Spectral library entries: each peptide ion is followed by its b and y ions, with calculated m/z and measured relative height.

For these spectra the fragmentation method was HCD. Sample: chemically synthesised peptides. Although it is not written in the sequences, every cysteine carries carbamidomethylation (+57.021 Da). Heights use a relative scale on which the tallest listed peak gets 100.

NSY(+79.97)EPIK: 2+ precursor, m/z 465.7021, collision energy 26
147.113 68 y1+
202.082 25 b2+
260.197 10 y2+
357.250 67 y3+
408.681 25 y6++
445.112 5 b3+
486.292 23 y4+
574.154 6 b4+
671.207 2 b5+
729.322 100 y5+
784.291 2 b6+
816.354 76 y6+

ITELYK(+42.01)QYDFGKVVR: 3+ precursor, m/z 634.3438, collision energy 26
175.119 4 y1+
215.139 24 b2+
274.187 2 y2+
344.182 13 b3+
353.224 5 y6++
373.256 3 y3+
457.266 3 b4+
492.269 5 y8++
556.298 11 y9++
558.372 4 y5+
620.329 1 b5+
641.351 43 y10++
705.441 9 y6+
722.883 75 y11++
779.425 59 y12++
820.468 7 y7+
843.946 100 y13++
894.470 85 y14++
983.531 12 y8+
1111.589 13 y9+
1281.695 4 y10+
1444.758 1 y11+

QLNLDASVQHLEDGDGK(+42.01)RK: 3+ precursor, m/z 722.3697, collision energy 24
147.113 8 y1+
242.150 21 b2+
265.674 3 y4++
351.698 3 y6++
356.193 4 b3+
469.277 3 b4+
530.341 10 y4+
598.805 10 y10++
662.834 10 y11++
702.389 10 y6+
712.368 12 y12++
755.884 33 y13++
791.403 62 y14++
817.416 2 y7+
848.916 98 y15++
905.458 43 y16++
946.459 3 y8+
962.480 100 y17++
1019.022 13 y18++
1059.543 4 y9+